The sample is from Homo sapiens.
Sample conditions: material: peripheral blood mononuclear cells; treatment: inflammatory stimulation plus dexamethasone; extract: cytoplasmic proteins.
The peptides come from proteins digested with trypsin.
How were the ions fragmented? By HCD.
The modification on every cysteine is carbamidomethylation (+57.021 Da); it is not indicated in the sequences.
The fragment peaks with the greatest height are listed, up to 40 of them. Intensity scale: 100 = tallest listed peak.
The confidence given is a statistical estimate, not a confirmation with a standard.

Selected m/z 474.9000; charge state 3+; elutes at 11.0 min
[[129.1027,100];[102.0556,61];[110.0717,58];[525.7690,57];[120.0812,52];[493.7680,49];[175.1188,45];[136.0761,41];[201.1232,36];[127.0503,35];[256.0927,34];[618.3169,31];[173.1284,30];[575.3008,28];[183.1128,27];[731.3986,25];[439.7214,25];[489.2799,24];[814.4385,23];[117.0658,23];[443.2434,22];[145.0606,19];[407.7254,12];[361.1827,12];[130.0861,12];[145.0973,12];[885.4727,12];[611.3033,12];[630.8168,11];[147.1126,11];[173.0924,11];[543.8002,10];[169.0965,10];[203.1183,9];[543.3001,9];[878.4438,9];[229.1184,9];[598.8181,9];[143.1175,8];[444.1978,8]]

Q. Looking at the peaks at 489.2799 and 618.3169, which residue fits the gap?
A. A difference of 129.0370 is observed; it matches glutamate (E), residue mass 129.0426.

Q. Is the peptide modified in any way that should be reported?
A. Yes, this peptide carries oxidation on M7.

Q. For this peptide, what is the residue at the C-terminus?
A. Arginine, i.e. R.

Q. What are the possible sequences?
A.
- GSEVTAM(+15.99)LEKGER (high)

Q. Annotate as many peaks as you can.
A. 175.1188 -> y1, 361.1827 -> y3, 489.2799 -> y4, 618.3169 -> y5, 731.3986 -> y6, 878.4438 -> y7, 439.7214 -> y7++, 525.7690 -> y9++, 575.3008 -> y10++, 145.0606 -> b2, 814.4385 -> y7-CH4SO, 407.7254 -> y7-CH4SO++, 885.4727 -> y8-CH4SO, 493.7680 -> y9-CH4SO++, 543.3001 -> y10-CH4SO++, 630.8168 -> y11-H2O++, 127.0503 -> b2-H2O, 256.0927 -> b3-H2O, 117.0658 -> a2, 102.0556 -> E immonium, 543.8002 -> y10-CH4SO++ isotope

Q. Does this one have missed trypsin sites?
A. The enzyme failed to cut after K10, giving a count of 1.

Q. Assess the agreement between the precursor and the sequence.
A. The m/z should be 474.9013 in theory, so the error is -2.7 ppm.